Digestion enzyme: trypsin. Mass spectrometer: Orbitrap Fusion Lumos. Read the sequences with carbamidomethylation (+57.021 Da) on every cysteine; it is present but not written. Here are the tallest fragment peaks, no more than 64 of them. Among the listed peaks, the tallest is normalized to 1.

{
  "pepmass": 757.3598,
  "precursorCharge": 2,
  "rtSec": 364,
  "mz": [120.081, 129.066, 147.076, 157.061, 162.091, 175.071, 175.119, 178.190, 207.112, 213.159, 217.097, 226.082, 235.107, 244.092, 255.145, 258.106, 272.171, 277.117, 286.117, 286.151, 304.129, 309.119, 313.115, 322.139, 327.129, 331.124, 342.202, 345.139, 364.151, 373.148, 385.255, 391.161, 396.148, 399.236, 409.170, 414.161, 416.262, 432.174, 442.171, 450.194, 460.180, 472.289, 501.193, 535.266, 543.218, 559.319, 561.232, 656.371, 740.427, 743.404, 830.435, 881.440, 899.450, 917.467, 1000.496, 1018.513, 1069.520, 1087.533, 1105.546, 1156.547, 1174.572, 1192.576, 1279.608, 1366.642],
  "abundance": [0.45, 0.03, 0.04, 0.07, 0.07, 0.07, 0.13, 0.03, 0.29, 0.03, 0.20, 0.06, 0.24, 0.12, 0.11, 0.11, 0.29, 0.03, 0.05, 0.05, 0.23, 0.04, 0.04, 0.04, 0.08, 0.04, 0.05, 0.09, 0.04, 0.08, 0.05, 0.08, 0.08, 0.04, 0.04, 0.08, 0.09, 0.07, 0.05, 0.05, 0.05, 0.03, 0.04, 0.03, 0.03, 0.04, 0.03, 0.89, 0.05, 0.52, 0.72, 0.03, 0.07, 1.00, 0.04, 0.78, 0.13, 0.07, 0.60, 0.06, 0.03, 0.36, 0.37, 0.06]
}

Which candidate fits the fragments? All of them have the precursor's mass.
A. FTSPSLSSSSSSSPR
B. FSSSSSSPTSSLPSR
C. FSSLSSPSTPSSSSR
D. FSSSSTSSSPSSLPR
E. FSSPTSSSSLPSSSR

The peptide is FSSSSTSSSPSSLPR (D). Totals of matched b and y ions: 3 for A, 11 for B, 6 for C, 17 for D and 6 for E.

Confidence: very strong
Identified fragments:
- 175.119: y1
- 272.171: y2
- 385.255: y3
- 472.289: y4
- 559.319: y5
- 656.371: y6
- 743.404: y7
- 830.435: y8
- 917.467: y9
- 1018.513: y10
- 1105.546: y11
- 1192.576: y12
- 1279.608: y13
- 1366.642: y14
- 235.107: b2
- 322.139: b3
- 409.170: b4
- 255.145: y2-NH3
- 899.450: y9-H2O
- 1000.496: y10-H2O
- 1087.533: y11-H2O
- 1174.572: y12-H2O
- 217.097: b2-H2O
- 304.129: b3-H2O
- 391.161: b4-H2O
- 207.112: a2
- 147.076: int(SS-CO)
- 157.061: int(SS-H2O)
- 175.071: int(SS)
- 120.081: immonium F